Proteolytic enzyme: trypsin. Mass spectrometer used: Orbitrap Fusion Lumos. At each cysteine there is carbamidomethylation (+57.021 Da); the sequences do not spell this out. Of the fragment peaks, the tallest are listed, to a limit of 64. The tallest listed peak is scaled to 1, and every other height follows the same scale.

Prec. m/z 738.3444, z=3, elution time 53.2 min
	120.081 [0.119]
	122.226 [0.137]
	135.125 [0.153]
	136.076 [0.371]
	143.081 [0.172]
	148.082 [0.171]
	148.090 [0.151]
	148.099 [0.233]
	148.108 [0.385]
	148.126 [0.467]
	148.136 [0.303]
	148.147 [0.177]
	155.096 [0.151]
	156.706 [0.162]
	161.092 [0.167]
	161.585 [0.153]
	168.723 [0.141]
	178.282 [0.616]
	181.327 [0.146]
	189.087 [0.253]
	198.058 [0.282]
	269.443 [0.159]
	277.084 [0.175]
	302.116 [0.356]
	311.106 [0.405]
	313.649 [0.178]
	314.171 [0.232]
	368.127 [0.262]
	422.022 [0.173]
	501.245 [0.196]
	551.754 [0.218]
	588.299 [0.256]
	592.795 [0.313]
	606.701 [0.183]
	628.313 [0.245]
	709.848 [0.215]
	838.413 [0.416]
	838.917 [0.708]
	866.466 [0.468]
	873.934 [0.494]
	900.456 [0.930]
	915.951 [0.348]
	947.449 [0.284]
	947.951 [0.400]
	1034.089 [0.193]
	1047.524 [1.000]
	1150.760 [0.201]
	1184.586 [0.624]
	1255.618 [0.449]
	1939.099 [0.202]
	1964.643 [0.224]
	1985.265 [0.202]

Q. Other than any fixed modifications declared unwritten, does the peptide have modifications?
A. Yes, it bears oxidation on M4.

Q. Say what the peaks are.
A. 900.456 = y7+; 1047.524 = y8+; 1184.586 = y9+; 592.795 = y9++; 1255.618 = y10+; 628.313 = y10++; 709.848 = y11++; 838.413 = y14++; 873.934 = y15++; 947.449 = y16++; 189.087 = b2+; 302.116 = b3-H2O+; 161.092 = a2+; 120.081 = imm(F); 136.076 = imm(Y); 838.917 = y14++ M+1; 947.951 = y16++ M+1

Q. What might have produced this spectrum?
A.
- STMM(ox)AGLSYAHFTQYGYLR (secure, 99%)

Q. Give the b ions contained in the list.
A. b2.